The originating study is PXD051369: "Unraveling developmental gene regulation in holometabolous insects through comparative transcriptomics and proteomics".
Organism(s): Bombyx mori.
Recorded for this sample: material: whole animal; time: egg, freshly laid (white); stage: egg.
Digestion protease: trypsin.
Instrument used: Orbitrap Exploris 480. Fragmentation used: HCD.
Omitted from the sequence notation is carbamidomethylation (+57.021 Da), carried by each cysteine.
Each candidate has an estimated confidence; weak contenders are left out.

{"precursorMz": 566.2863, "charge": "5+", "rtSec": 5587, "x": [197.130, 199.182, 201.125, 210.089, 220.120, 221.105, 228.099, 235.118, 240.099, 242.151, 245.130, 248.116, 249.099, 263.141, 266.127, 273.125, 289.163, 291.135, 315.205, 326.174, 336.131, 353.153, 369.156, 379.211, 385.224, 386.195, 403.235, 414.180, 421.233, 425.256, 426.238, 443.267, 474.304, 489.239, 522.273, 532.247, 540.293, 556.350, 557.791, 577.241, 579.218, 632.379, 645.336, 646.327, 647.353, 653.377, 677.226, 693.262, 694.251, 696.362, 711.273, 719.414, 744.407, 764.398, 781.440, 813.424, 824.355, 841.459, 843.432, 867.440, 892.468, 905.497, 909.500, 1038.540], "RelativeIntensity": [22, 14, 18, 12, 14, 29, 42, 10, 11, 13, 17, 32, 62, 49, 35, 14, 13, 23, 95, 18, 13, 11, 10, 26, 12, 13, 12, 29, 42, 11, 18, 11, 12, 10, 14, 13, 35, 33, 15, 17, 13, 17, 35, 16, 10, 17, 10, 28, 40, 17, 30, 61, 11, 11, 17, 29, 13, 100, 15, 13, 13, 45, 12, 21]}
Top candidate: QHSQDDIIQHPLDYVEQQIHQQK - 99%
Theoretical neutral mass: 2826.3685 Da; Error: +9.4 ppm; Bonds covered: 10 of 22; Stretches of unproven order: Q1-H2, S3-D6, I8-H10, P11-V15, Q21-K23
Peaks accounted for:
249.10 b2-NH3
694.25 b6-NH3
540.29 y4
266.13 b2
248.12 b2-H2O
711.27 b6
813.42 y13^2+
693.26 b6-H2O
379.21 IQH internal
1038.54 y8
326.17 PLD internal
781.44 y6
653.38 y5
336.13 b3-NH3
824.36 b7
579.22 b5-NH3
892.47 y7-NH3
385.22 y3-H2O
403.24 y3
909.50 y7
489.24 PLDY internal